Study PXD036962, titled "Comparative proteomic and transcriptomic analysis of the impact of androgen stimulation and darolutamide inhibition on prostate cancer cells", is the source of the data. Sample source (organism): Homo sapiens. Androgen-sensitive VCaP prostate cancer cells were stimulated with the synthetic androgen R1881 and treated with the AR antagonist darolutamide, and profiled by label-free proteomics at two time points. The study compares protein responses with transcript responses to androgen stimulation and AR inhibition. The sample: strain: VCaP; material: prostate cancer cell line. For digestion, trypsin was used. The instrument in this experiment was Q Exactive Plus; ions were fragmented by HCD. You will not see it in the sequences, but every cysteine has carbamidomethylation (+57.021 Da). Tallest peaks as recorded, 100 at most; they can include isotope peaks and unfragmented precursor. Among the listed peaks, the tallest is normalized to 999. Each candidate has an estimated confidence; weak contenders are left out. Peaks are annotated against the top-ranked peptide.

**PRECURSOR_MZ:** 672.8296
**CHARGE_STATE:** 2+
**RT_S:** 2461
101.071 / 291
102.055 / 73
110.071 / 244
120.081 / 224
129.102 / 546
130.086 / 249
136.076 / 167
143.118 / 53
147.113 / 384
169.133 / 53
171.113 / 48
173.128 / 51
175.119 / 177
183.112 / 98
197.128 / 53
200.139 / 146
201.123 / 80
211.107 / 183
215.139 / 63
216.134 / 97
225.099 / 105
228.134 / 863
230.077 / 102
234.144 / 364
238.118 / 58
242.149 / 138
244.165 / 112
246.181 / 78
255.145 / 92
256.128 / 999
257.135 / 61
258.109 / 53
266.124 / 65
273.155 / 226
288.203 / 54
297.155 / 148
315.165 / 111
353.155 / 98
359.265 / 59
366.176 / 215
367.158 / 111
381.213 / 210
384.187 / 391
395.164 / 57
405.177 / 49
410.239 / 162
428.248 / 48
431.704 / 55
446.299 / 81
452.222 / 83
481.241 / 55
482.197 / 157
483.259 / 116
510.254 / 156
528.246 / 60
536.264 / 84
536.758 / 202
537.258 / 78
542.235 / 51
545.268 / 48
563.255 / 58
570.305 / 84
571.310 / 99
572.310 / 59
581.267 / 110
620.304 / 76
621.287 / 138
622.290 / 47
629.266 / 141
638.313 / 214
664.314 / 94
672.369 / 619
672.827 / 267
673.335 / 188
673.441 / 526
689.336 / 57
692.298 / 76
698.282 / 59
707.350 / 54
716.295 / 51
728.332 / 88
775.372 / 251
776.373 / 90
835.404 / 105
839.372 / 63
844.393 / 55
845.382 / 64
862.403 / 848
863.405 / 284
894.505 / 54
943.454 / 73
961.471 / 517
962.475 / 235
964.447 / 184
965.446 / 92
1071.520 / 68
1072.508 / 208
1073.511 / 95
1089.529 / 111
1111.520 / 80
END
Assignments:
- y1 +K, 147.113
- y2 +S, 234.144
- y3 +F, 381.213
- y4 +E, 510.254
- y5 +Q, 638.313
- y6 +H, 775.372
- y7 +S, 862.403
- y7++, 431.704
- y8 +V, 961.471
- y8++, 481.241
- y9 +Q, 1089.529
- y9++, 545.268
- b2 +(fo)-NI, 256.128
- b3 +Q, 384.187
- b4 +V, 483.259
- b6 +SH, 707.350
- b7 +Q, 835.404
- b8 +E, 964.447
- b9 +F, 1111.520
- y1-H2O, 129.102
- y1-NH3, 130.086
- y2-H2O, 216.134
- y5-H2O, 620.304
- y5-NH3, 621.287
- y7-H2O, 844.393
- y7-NH3, 845.382
- y8-H2O, 943.454
- y9-H2O, 1071.520
- y9-NH3, 1072.508
- y9-H2O++, 536.264
- y9-NH3++, 536.758
- b2-H2O, 238.118
- b3-H2O, 366.176
- b3-NH3, 367.158
- b6-H2O, 689.336
- a2, 228.134
- p-NH3++, 664.314
- p++, 672.827
- SH internal, 225.099
- IQ internal, 242.149
- QE internal, 258.109
- HQ internal, 266.124
- QVS-H2O internal, 297.155
- QVS internal, 315.165
- SHQ internal, 353.155
- HQE internal, 395.164
- QEF internal, 405.177
- IQVS internal, 428.248
- QVSH internal, 452.222
- SHQE internal, 482.197
- HQEF internal, 542.235
- imm. Q, 101.071
- imm. E, 102.055
- imm. H, 110.071
- imm. F, 120.081
- b2 isotope, 257.135
- y9-NH3++ isotope, 537.258
- y5-NH3 isotope, 622.290
- p++ isotope, 673.335
- y6 isotope, 776.373
- y7 isotope, 863.405
- y8 isotope, 962.475
- b8 isotope, 965.446
- y9-NH3 isotope, 1073.511
Match: (fo)-NIQVSHQEFSK (85%); anything else (15%)
Mods: formylation on the N-terminus | Elemental formula: C58H89N17O20 | Theoretical neutral mass: 1343.6470 Da | Explained intensity: 73% | Protein: Programmed cell death 6-interacting protein (PDCD6IP, Q8WUM4) | Organism: Homo sapiens | Precursor neutral mass: 1343.645 Da | Stretches of unproven order: N1-I2